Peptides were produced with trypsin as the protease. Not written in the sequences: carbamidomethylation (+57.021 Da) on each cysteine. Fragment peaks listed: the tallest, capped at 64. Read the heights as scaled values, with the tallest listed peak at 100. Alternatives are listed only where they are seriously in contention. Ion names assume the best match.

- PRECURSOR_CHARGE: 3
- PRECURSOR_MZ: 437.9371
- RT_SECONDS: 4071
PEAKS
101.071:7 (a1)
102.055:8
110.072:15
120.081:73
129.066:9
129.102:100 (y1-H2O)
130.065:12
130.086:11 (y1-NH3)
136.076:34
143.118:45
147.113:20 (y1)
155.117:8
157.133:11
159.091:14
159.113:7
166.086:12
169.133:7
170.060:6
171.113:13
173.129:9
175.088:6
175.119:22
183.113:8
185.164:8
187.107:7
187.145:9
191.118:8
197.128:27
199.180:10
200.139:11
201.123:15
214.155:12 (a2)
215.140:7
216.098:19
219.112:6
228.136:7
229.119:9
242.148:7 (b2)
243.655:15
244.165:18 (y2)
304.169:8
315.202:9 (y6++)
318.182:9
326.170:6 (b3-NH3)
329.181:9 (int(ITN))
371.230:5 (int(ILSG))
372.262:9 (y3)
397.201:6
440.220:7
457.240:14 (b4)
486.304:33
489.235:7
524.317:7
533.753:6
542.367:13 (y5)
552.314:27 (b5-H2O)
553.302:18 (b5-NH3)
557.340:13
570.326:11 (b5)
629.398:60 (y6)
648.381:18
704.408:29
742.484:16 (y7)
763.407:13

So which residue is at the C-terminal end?
It is lysine (K).

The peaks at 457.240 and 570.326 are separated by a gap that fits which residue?
A difference of 113.086 is observed; it matches leucine or isoleucine (L/I), residue mass 113.084.

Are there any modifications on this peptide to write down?
None.

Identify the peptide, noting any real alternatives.
QITNILSGIKPK
Assignment confidence: 99%

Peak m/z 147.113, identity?
That peak, m/z 147.113, is y1: the last residue (K), charge 1+.

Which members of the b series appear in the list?
b2, b4 and b5.